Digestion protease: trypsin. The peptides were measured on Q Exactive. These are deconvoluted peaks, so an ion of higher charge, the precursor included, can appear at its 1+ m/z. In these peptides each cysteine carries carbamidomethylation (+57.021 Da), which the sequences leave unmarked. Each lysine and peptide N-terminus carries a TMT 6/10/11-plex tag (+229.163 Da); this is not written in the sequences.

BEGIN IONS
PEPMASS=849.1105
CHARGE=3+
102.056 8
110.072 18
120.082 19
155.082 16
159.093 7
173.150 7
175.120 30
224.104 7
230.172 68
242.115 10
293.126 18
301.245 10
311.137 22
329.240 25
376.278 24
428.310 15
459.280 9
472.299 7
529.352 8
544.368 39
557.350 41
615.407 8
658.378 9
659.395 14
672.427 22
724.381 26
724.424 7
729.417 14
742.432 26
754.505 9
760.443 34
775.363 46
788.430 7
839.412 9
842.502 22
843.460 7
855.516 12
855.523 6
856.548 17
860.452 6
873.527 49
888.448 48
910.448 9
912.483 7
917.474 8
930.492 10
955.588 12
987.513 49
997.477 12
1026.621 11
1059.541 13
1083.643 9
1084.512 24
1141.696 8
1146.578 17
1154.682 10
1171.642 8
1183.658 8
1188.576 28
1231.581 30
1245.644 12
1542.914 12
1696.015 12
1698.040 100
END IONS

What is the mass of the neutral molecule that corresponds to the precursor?
A neutral mass of 2544.310 Da follows from (m/z − 1.00728) × 3.

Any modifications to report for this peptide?
No, there is none to report.

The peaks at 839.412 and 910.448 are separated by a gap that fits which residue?
The match is alanine (A): gap 71.036, residue mass 71.037.

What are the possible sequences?
QTVTTLPGSSIFSSADSFAMIR (prob. 99%)

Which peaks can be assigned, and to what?
y1: 175.120
y6: 724.381
y7: 839.412
y8: 910.448
y9: 997.477
y10: 1084.512
y11: 1231.581
b2: 459.280
b4: 659.395
b5: 760.443
b6: 873.527
b5-H2O: 742.432
b6-H2O: 855.516
b10-H2O: 1183.658
int. PGS-H2O: 224.104
int. PGS: 242.115
immonium F: 120.082
cleaved tag: 230.172

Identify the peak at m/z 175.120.
The ion y1 accounts for m/z 175.120: the last residue (R), charge 1+.

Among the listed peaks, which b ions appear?
b2, b4, b5 and b6.

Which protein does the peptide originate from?
CoA transferase subunit B (H16_A1332, Q0KBZ9), residues 72 to 93.